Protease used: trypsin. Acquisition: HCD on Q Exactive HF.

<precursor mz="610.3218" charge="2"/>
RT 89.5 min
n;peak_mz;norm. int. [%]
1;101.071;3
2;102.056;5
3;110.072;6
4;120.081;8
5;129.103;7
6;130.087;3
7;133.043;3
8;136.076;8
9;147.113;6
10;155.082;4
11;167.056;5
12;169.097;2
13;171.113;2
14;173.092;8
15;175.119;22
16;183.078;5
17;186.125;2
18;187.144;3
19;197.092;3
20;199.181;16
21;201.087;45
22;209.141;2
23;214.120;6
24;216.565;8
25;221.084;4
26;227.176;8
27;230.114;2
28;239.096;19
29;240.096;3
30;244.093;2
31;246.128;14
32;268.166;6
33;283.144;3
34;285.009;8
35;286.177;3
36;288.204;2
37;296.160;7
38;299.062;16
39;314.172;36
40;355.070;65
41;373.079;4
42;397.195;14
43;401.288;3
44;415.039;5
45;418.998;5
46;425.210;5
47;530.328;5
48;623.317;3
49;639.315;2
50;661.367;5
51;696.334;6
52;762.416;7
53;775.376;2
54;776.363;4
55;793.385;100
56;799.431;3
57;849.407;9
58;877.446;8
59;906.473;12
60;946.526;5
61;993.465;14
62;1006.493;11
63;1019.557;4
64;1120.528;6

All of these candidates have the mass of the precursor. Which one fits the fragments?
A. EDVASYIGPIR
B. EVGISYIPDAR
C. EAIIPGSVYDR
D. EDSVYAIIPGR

The answer is EAIIPGSVYDR, option C. The b and y ion matches total 2 for A, 2 for B, 9 for C and 1 for D.

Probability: 99%
Labelled peaks: 175.119 y1, 639.315 y5, 696.334 y6, 793.385 y7, 397.195 y7^2+, 906.473 y8, 1019.557 y9, 201.087 b2, 314.172 b3, 775.376 y7-H2O, 776.363 y7-NH3, 183.078 b2-H2O, 296.160 b3-H2O, 102.056 a1, 173.092 a2, 286.177 a3, 155.082 int PG, 199.181 int II-CO, 227.176 int II, 268.166 int IPG, 136.076 immonium Y